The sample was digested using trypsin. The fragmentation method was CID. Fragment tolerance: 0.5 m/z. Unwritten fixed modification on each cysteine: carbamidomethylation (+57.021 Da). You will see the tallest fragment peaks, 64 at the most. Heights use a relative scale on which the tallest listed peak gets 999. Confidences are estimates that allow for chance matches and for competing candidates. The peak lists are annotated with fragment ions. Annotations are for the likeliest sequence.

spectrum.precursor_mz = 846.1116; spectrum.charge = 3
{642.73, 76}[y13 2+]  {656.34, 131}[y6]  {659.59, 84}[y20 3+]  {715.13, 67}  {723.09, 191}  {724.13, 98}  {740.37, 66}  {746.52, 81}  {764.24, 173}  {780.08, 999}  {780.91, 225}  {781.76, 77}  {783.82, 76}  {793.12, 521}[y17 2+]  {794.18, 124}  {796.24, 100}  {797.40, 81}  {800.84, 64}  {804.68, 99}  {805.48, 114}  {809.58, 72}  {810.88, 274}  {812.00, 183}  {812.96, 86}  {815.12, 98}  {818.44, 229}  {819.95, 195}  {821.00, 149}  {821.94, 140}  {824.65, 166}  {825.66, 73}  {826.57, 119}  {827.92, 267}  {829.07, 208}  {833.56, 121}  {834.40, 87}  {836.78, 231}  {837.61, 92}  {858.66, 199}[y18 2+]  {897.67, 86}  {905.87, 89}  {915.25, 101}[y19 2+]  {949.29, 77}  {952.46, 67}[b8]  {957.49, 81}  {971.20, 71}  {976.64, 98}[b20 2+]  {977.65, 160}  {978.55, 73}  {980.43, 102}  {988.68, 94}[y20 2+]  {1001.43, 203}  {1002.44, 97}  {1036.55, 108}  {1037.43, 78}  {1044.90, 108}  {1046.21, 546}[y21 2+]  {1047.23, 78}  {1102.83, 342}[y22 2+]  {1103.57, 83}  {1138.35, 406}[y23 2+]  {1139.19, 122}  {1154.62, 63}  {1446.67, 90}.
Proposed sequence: NFAIDFLMGGVSAAVSKTAAAPIER - moderate, 65%; else NFALDFLMGGVSAAVSKTAAAPIER - very weak, 30%
The I/L forms fit the peaks equally well.